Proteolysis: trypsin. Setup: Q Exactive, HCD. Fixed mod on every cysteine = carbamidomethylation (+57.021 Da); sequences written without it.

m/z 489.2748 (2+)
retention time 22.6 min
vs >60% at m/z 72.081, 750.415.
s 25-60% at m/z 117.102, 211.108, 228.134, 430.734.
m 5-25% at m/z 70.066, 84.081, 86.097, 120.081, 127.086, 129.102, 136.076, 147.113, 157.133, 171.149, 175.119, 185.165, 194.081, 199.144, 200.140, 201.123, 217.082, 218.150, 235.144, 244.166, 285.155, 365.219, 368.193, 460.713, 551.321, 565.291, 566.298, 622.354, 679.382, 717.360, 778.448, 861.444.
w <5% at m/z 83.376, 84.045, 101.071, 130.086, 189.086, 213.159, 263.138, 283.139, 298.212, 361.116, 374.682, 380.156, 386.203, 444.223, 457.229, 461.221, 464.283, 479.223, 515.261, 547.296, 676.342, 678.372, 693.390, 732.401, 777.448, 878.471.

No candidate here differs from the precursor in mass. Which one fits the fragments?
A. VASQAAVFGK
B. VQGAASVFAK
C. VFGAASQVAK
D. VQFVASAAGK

Answer: B
Matches among the b and y ions: 3 for A, 11 for B, 3 for C and 4 for D.

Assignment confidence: confident, 99%
Interpreted peaks:
72.081 immonium V
84.045 immonium Q-NH3
84.081 immonium K-NH3
101.071 immonium Q
120.081 immonium F
129.102 y1-H2O
130.086 y1-NH3
147.113 y1
200.140 a2
201.123 y2-NH3
211.108 b2-NH3
218.150 y2
228.134 b2
285.155 b3
365.219 y3
430.734 y9-H2O 2+
464.283 y4
551.321 y5
622.354 y6
693.390 y7
732.401 y8-H2O
750.415 y8
861.444 y9-NH3
878.471 y9